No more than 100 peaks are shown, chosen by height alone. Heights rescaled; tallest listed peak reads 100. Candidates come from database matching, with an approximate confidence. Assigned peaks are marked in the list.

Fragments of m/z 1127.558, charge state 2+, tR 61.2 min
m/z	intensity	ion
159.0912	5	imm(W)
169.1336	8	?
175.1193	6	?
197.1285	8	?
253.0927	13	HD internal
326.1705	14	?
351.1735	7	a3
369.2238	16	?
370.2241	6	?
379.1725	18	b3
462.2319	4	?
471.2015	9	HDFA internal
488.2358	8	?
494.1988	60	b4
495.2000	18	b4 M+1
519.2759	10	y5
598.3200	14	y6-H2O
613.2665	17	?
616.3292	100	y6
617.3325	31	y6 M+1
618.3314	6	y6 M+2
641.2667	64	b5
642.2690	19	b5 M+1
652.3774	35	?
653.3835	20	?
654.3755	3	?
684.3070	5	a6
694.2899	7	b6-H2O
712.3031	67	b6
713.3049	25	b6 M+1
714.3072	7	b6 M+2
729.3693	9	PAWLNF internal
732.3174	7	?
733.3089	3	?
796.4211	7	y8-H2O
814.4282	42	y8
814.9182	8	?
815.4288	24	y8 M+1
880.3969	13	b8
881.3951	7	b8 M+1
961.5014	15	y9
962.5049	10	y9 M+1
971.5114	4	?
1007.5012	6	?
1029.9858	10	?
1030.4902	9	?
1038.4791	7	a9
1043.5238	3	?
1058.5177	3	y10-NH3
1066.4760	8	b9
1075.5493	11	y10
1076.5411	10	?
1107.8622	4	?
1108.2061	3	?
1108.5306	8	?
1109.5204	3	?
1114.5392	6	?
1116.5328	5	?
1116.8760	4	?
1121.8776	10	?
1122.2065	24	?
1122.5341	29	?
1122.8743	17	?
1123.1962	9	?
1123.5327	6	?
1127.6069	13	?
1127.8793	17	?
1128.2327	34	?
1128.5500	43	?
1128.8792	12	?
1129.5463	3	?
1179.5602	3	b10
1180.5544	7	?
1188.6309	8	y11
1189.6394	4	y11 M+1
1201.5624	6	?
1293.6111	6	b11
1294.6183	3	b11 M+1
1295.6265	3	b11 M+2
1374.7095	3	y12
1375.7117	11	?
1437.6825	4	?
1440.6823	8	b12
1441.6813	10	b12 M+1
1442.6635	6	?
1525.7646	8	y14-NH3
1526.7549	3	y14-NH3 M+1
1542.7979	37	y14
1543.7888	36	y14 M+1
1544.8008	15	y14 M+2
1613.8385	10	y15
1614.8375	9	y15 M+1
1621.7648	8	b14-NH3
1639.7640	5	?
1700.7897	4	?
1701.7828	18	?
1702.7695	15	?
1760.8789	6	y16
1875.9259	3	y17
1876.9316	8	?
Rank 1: [+42.0106]-AQHDFAPAWLNFPTPPSSTK [almost certain]
PTMs: acetylation on the N-terminus; Chemical formula: C105H148N26O30; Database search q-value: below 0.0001; Protein match: Vasculin (GPBP1, Q86WP2); Position in protein: 2-21; Species: Homo sapiens; Neutral mass: 2253.101 Da; Order not fixed by the main ion series: A1-H3, P7-A8, P13-T14, P16-K20

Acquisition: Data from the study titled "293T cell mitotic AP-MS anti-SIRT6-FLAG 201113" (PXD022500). Taxon: Homo sapiens. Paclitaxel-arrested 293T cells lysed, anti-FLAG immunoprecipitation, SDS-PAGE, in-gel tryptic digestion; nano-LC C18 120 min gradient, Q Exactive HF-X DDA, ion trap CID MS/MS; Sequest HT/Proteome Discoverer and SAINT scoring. Experimental condition: strain: HEK293T; material: cells; treatment: paclitaxel (mitotic arrest); time: mitosis; medium: DMEM with 10% fetal bovine serum; extract: anti-FLAG immunoprecipitation, in-gel digest. Proteins were proteolysed with trypsin. Fragmentation type: HCD.